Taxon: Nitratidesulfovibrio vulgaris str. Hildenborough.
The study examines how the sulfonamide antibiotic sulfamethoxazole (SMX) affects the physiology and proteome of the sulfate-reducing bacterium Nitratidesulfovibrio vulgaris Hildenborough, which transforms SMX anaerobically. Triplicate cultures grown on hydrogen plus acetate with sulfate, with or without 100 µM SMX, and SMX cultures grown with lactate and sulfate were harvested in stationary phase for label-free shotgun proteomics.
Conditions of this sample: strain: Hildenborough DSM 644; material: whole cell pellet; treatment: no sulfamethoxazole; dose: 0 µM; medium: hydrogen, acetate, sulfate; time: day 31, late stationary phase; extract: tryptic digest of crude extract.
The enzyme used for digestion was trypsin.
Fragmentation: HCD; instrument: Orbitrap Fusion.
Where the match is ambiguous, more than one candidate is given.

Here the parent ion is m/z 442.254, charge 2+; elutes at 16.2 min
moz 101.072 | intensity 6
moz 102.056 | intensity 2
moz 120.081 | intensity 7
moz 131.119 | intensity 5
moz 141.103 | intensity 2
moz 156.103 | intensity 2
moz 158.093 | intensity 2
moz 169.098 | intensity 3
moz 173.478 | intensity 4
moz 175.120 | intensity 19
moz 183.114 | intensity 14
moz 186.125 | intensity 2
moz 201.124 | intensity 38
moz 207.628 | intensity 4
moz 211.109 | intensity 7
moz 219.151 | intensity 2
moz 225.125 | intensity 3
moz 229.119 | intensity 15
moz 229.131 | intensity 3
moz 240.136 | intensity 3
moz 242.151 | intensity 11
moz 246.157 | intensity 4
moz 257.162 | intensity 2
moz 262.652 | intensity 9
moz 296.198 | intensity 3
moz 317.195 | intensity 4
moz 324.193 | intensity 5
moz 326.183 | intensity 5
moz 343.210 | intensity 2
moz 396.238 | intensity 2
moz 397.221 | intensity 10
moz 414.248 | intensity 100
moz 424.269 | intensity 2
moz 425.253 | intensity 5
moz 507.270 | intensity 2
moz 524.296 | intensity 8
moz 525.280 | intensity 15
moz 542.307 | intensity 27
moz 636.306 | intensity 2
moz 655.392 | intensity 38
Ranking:
1. EVIQPAAR, confident, 99%
PTMs: none; Molecular formula: C38H66N12O12; Monoisotopic mass: 882.4923 Da; Intensity explained: 81%; Backbone bonds with an ion: 6 of 7; From protein: Lipoprotein, putative (DVU_0761, Q72E18); Organism: Nitratidesulfovibrio vulgaris
Assigned peaks:
ion	m/z
immonium Q	101.072
a1	102.056
int PA-CO	141.103
y1-NH3	158.093
int PA	169.098
y1	175.120
a2	201.124
y4^2	207.628
b2-H2O	211.109
b2	229.119
y2-NH3	229.131
int PAA	240.136
int IQ	242.151
y2	246.157
y3	317.195
b3-H2O	324.193
y4-H2O	396.238
y4-NH3	397.221
y4	414.248
y5-NH3	525.280
y5	542.307
y6	655.392